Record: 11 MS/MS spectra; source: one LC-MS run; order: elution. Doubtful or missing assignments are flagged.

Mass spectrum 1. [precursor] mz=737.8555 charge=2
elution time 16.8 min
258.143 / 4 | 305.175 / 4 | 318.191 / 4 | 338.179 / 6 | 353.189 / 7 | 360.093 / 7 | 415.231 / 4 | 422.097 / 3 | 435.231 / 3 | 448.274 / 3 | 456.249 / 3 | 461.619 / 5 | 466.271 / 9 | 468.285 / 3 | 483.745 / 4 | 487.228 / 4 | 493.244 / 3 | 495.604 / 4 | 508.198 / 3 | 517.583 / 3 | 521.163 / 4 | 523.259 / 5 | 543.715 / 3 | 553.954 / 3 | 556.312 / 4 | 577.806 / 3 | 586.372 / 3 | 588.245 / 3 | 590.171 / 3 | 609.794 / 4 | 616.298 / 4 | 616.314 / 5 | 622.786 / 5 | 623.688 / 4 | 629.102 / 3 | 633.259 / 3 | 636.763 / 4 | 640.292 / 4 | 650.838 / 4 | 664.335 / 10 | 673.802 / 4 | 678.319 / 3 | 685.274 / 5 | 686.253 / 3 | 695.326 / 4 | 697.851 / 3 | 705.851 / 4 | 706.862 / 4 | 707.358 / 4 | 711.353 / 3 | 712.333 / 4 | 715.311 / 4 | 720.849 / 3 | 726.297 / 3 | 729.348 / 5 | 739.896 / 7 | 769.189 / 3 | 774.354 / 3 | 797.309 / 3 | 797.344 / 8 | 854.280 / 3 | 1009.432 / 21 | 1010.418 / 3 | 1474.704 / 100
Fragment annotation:
- 797.344: y7
- 1009.432: y9
- 673.802: y12^2
- 353.189: b3
- 466.271: b4
- 258.143: y2-18
- 448.274: b4-18
- 705.851: parent-64^2
- 729.348: parent-17^2
Assignment: KSHIPDGPGYM[+15.9949]EK
Chance of being right: 0.90
Mods: oxidation on M11
Precursor mass error: +2.9 ppm
Cleavages seen: 4 of 12
Protein's organism: Caulobacter vibrioides
Precursor neutral mass: 1473.696 Da

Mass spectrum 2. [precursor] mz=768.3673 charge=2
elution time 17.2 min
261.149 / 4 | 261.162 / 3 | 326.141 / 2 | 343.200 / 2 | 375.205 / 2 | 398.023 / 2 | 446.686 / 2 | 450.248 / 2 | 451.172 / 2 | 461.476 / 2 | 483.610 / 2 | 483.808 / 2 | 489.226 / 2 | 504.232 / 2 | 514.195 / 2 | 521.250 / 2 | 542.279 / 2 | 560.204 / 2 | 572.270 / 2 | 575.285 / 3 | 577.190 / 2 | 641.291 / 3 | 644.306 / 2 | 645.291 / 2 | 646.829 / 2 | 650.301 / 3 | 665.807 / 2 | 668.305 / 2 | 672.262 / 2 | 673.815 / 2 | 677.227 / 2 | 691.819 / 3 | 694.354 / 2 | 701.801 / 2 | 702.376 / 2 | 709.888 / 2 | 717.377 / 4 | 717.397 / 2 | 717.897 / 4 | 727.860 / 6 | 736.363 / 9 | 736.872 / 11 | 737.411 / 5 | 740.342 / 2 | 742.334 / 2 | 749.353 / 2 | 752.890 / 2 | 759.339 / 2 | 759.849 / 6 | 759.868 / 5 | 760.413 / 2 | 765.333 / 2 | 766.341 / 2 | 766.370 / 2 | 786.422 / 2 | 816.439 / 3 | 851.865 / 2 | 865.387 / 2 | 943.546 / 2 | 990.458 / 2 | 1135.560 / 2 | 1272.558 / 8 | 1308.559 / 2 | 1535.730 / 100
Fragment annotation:
- 261.162: y2
- 504.232: y4
- 575.285: y5
- 645.291: y11^2
- 375.205: b3
- 717.377: b6
- 1272.558: y11-17
- 572.270: b10-17^2
- 759.849: parent-17^2
- 1535.730: parent
Assignment: VFQGERPM[+15.9949]AQDNK
Chance of being right: 0.90
Mods: oxidation on M8
Precursor mass error: +0.1 ppm
Cleavages seen: 6 of 12
Protein's organism: Caulobacter vibrioides
Precursor neutral mass: 1534.720 Da

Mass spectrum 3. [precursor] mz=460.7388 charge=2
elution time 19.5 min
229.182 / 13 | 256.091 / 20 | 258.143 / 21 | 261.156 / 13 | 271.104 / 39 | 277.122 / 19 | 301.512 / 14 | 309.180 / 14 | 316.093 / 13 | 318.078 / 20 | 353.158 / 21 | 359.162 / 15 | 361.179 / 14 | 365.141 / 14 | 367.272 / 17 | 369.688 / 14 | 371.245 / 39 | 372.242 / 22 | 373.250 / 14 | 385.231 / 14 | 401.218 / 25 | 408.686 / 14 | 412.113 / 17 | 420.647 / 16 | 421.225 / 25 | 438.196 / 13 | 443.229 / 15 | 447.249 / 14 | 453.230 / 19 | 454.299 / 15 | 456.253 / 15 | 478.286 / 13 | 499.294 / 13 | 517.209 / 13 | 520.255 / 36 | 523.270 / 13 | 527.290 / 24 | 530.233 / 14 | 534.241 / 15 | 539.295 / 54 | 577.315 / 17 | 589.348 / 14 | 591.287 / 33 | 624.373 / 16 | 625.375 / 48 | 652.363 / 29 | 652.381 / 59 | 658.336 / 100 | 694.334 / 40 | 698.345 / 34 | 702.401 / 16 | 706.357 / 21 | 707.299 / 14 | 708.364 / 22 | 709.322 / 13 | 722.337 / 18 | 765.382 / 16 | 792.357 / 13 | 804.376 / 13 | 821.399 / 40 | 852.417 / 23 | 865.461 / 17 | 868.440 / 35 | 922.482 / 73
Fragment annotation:
- 520.255: y4
- 591.287: y5
- 722.337: y6
- 821.399: y7
- 401.218: b4
- 456.253: y4-64
- 527.290: y5-64
- 658.336: y6-64
- 353.158: y6-17^2
- 804.376: y7-17
Assignment: VVMAPM[+15.9949]TR
Chance of being right: 0.90
Mods: oxidation on M6
Precursor mass error: +1.2 ppm
Cleavages seen: 4 of 7
Protein's organism: Caulobacter vibrioides
Precursor neutral mass: 919.463 Da

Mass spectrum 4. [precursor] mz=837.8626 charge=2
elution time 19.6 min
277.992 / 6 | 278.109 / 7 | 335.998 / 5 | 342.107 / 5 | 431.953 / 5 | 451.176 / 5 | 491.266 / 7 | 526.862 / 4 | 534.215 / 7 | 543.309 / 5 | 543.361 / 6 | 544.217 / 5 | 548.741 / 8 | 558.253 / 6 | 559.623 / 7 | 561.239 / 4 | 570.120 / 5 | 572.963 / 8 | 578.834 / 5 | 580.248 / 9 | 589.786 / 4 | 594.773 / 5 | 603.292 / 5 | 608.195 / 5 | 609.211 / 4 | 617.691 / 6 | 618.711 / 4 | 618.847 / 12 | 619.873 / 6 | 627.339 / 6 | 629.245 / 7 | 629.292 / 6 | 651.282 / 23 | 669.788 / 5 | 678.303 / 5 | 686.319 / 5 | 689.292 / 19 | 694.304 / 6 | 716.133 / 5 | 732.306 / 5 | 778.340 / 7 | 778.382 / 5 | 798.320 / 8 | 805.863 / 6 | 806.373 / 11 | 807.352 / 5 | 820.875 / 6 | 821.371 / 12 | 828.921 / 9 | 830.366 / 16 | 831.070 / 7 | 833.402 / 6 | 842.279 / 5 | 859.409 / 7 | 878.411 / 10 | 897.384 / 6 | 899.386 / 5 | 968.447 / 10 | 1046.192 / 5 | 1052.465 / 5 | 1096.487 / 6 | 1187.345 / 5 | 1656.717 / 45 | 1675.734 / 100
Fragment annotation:
- 580.248: y5
- 651.282: y6
- 798.320: y7
- 897.384: y8
- 968.447: y9
- 1096.487: y10
- 548.741: y10^2
- 778.340: b8
- 561.239: b6-18
- 689.292: b7-18
- 859.409: b9-18
- 805.863: parent-64^2
Assignment: YGTGAEQAVM[+15.9949]AGNSM[+15.9949]R
Chance of being right: 0.90
Mods: oxidation on M10 and oxidation on M15
Precursor mass error: -1.9 ppm
Cleavages seen: 6 of 15
Protein's organism: Caulobacter vibrioides
Precursor neutral mass: 1673.711 Da

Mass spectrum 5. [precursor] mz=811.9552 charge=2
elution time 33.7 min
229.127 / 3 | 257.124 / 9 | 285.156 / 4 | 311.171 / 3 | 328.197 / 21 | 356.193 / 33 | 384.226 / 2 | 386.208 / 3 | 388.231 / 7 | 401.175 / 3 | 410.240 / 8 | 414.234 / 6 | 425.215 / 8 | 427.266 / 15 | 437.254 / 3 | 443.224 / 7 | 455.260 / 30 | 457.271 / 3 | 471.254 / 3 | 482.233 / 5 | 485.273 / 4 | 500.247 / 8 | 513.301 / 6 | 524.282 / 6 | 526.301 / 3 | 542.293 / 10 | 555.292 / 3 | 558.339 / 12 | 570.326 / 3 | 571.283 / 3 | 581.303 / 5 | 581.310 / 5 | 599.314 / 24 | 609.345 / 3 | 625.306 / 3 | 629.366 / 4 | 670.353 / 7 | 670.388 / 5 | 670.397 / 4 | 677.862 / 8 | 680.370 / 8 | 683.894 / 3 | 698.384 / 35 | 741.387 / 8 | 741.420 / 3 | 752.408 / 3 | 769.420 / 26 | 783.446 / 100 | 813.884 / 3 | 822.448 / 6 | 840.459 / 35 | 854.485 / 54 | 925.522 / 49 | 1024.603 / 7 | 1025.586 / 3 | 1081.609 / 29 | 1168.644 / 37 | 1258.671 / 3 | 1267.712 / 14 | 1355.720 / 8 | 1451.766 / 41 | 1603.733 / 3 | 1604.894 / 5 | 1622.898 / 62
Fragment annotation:
- 388.231: y3
- 558.339: y5
- 783.446: y8
- 854.485: y9
- 925.522: y10
- 1081.609: y12
- 1168.644: y13
- 1267.712: y14
- 683.894: y15^2
- 257.124: b4
- 356.193: b5
- 455.260: b6
- 542.293: b7
- 599.314: b8
- 698.384: b9
- 769.420: b10
- 840.459: b11
- 437.254: b6-18
- 524.282: b7-18
- 581.303: b8-18
- 680.370: b9-18
- 822.448: b11-18
- 229.127: a4
- 328.197: a5
- 427.266: a6
- 670.388: a9
- 741.420: a10
- 1622.898: parent
- 285.156: int GLN
- 384.226: int GLNV
Assignment: AGGAVVSGVAAPGAGLNVR
Chance of being right: 0.99
Mods: none
Precursor mass error: +3.6 ppm
Cleavages seen: 10 of 18
Protein's organism: Caulobacter vibrioides
Precursor neutral mass: 1621.896 Da

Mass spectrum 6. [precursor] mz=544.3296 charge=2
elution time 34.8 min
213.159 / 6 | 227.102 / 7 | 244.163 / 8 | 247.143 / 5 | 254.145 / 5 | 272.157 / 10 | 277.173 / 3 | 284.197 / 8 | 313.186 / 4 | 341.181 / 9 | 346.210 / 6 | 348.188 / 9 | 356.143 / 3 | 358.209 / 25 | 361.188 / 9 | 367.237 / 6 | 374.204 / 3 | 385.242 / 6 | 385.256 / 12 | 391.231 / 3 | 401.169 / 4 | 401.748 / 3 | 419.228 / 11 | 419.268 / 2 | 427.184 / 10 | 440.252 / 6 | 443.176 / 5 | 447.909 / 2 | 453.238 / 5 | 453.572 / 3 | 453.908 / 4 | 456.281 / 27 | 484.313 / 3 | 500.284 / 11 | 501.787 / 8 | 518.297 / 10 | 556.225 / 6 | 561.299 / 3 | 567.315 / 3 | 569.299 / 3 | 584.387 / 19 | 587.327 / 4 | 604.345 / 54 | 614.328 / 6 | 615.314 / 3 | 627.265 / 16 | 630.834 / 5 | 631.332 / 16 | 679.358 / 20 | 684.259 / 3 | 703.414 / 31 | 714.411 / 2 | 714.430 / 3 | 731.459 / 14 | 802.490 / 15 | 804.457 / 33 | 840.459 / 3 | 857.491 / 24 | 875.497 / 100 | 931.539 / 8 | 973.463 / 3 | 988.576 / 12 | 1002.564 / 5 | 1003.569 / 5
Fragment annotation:
- 244.163: y2
- 358.209: y3
- 604.345: y5
- 703.414: y6
- 804.457: y7
- 875.497: y8
- 988.576: y9
- 213.159: b2
- 284.197: b3
- 385.242: b4
- 484.313: b5
- 341.181: y3-17
- 440.252: y4-17
- 587.327: y5-17
- 857.491: y8-18
- 367.237: b4-18
- 247.143: int VF
- 346.210: int VFV
- 361.188: int FVN
- 419.228: int ATVF
Assignment: VIATVFVNPK
Chance of being right: 0.99
Mods: none
Precursor mass error: +0.8 ppm
Cleavages seen: 7 of 9
Protein's organism: Caulobacter vibrioides
Precursor neutral mass: 1086.645 Da
Likely co-fragmented peptide: WSPEEAEAFKAPIR/3 at m/z 544.28, with y3 385.256, y5 584.387, y6 731.459, y7 802.490, y8 931.539

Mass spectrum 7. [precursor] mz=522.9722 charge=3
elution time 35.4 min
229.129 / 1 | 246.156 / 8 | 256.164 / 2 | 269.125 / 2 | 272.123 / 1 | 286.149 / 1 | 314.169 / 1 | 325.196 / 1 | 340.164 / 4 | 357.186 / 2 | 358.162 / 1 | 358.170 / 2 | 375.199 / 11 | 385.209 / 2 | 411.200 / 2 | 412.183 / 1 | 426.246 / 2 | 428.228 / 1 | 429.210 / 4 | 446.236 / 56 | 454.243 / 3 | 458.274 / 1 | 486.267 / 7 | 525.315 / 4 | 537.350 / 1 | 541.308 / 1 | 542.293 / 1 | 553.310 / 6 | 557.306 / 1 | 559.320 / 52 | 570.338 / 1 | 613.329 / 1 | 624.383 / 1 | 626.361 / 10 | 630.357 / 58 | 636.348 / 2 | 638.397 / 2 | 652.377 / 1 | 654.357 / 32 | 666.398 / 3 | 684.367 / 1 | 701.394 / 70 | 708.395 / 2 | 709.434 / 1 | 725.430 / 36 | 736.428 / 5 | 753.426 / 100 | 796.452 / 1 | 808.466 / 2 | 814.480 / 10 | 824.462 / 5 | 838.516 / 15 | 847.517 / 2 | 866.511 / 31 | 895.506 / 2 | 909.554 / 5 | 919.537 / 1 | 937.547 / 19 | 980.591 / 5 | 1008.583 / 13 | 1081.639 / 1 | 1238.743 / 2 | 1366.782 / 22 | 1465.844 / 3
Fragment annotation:
- 246.156: y2
- 375.199: y3
- 446.236: y4
- 559.320: y5
- 630.357: y6
- 701.394: y7
- 814.480: y8
- 1081.639: y11
- 1366.782: y13
- 1465.844: y14
- 486.267: b4
- 654.357: b6
- 753.426: b7
- 866.511: b8
- 937.547: b9
- 1008.583: b10
- 229.129: y2-17
- 357.186: y3-18
- 358.170: y3-17
- 428.228: y4-18
- 429.210: y4-17
- 541.308: y5-18
- 542.293: y5-17
- 613.329: y6-17
- 684.367: y7-17
- 636.348: b6-18
- 919.537: b9-18
- 652.377: b13-18^2
- 458.274: a4
- 626.361: a6
- 725.430: a7
- 838.516: a8
- 909.554: a9
- 980.591: a10
- 256.164: int IAA
- 272.123: int AEA
- 286.149: int ER
- 314.169: int IAE
- 325.196: int RPA
- 385.209: int AIAE
- 454.243: int ERPA
Assignment: TVERPAVIAAIAEAR
Chance of being right: 0.99
Mods: none
Precursor mass error: +3.7 ppm
Cleavages seen: 11 of 14
Protein's organism: Caulobacter vibrioides
Precursor neutral mass: 1565.895 Da

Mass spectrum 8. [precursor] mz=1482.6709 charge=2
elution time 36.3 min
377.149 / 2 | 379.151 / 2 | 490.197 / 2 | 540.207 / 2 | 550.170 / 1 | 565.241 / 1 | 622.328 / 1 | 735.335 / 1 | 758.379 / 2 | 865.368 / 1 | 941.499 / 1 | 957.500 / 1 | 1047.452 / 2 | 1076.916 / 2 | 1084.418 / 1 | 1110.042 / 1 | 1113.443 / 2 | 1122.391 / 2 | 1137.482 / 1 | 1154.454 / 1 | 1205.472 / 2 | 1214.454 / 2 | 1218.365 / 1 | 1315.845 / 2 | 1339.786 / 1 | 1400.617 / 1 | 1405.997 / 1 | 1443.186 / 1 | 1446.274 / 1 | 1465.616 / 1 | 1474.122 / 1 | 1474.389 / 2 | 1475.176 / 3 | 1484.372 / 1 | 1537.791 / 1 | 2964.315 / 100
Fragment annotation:
- 377.149: y3
- 540.207: y4
- 1205.472: y12
- 490.197: b4
- 1474.122: parent-17^2
- 2964.315: parent
Assignment: TC[+57.0215]DIKDPSQNIVWTTPEGGGGPNYPNM[+15.9949]
Chance of being right: 0.60
Precursor neutral mass: 2963.327 Da

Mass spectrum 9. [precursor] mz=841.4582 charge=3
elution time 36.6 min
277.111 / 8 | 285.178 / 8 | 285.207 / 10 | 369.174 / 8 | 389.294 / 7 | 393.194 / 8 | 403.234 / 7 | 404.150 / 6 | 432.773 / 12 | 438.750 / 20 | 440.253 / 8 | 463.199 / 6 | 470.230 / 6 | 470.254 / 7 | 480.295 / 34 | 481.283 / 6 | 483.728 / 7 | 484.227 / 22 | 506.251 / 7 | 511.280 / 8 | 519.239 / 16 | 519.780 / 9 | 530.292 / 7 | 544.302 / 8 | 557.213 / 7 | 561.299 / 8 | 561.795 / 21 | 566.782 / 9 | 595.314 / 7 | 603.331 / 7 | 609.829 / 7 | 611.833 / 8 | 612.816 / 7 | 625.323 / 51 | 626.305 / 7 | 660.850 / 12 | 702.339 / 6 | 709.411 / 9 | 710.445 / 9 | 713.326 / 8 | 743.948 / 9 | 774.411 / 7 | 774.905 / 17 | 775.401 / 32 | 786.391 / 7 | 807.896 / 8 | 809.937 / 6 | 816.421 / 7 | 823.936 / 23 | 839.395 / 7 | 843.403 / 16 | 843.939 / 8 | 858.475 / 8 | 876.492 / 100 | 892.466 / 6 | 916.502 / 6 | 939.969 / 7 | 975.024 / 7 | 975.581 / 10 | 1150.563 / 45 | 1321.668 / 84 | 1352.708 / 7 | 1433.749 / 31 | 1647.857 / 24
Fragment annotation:
- 480.295: y4
- 595.314: y5
- 876.492: y8
- 438.750: y8^2
- 975.581: y9
- 483.728: b9^2
- 519.239: b10^2
- 1150.563: b11
- 625.323: b12^2
- 660.850: b13^2
- 1433.749: b14
- 774.411: b15^2
- 823.936: b16^2
- 858.475: y8-18
- 566.782: b11-18^2
Assignment: LTAYHEGGHAIVALNVPLADPVHK
Chance of being right: 0.90
Mods: none
Precursor mass error: +3.4 ppm
Cleavages seen: 10 of 23
Protein's organism: Caulobacter vibrioides
Precursor neutral mass: 2521.353 Da

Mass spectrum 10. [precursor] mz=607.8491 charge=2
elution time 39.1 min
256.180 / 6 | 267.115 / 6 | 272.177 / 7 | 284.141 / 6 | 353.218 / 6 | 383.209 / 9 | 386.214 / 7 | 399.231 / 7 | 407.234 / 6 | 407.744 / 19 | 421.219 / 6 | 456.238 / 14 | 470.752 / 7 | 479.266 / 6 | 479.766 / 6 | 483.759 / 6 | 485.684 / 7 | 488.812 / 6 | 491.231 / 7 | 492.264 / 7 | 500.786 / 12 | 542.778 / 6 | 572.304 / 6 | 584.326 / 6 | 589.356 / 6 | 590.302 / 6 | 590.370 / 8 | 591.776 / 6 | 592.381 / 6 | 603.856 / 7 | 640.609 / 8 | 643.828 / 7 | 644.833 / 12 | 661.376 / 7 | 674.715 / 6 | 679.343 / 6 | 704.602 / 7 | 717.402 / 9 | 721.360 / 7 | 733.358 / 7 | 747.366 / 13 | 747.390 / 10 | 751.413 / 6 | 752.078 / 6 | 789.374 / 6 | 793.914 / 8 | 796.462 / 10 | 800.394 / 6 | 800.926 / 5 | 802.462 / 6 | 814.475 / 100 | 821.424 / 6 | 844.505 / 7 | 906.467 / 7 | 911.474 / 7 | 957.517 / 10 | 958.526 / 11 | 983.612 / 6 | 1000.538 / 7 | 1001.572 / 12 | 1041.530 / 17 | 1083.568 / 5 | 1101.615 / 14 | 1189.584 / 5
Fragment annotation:
- 589.356: y5
- 814.475: y7
- 407.744: y7^2
- 1000.538: y8
- 500.786: y8^2
- 1101.615: y9
- 796.462: y7-18
- 399.231: y7-17^2
- 492.264: y8-17^2
- 383.209: b3-18
Assignment: ITWPQLTTVR
Chance of being right: 0.90
Mods: none
Precursor mass error: +1.4 ppm
Cleavages seen: 4 of 9
Protein's organism: Caulobacter vibrioides
Precursor neutral mass: 1213.684 Da

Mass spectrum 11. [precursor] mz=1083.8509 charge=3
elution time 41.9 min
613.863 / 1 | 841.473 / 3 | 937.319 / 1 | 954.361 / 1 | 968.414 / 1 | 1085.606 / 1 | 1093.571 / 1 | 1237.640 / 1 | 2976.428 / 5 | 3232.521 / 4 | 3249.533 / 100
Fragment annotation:
- 841.473: y9
- 613.863: y13^2
- 2976.428: y28
- 937.319: b8
- 3249.533: parent
Assignment: WSGQC[+57.0215]SAC[+57.0215]QSWNTLVEEVSAKPPGALSATK
Chance of being right: 0.60
Precursor neutral mass: 3248.531 Da

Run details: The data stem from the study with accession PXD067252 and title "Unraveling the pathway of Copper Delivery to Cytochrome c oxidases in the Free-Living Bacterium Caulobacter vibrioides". The sample was prepared from Caulobacter vibrioides NA1000. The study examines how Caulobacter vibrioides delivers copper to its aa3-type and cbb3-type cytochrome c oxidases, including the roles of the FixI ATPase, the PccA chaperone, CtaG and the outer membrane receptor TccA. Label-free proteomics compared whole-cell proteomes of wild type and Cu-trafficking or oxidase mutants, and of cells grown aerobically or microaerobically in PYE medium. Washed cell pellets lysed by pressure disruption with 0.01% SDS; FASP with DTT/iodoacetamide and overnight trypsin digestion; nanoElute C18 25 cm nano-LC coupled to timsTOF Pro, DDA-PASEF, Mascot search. Sample conditions: strain: NA1000; material: whole cells. Proteins were proteolysed with trypsin. Instrument used: timsTOF Pro.